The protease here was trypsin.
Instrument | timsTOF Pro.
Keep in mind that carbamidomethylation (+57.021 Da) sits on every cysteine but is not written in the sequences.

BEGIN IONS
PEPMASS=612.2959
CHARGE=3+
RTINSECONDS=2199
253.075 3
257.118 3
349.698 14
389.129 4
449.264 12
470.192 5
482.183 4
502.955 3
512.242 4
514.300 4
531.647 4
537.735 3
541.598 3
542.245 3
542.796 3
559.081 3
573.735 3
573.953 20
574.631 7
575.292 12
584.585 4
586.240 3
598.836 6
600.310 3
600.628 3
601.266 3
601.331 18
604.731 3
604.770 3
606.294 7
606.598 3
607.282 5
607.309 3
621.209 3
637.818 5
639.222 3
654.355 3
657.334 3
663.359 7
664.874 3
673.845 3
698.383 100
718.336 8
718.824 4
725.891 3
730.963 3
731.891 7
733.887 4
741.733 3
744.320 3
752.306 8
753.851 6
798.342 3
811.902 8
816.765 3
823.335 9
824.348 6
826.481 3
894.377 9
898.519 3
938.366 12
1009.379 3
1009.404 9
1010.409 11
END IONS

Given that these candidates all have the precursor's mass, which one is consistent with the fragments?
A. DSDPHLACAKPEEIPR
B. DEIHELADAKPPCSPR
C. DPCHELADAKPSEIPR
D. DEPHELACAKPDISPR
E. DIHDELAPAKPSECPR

It's C: DPCHELADAKPSEIPR. Matched b and y ions by option: 1 for A, 0 for B, 15 for C, 0 for D and 1 for E.

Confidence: 99%
Assigned peaks: y4 = 514.300, y5 = 601.331, y6 = 698.383, y6^2 = 349.698, y7 = 826.481, y8^2 = 449.264, y11^2 = 598.836, y12^2 = 663.359, y13^2 = 731.891, y14^2 = 811.902, y15^3 = 573.953, b5 = 639.222, b6 = 752.306, b7 = 823.335, b8 = 938.366, b9 = 1009.404, y12-H2O^2 = 654.355, b5-H2O = 621.209, prec-H2O^3 = 606.294, b9 isotope = 1010.409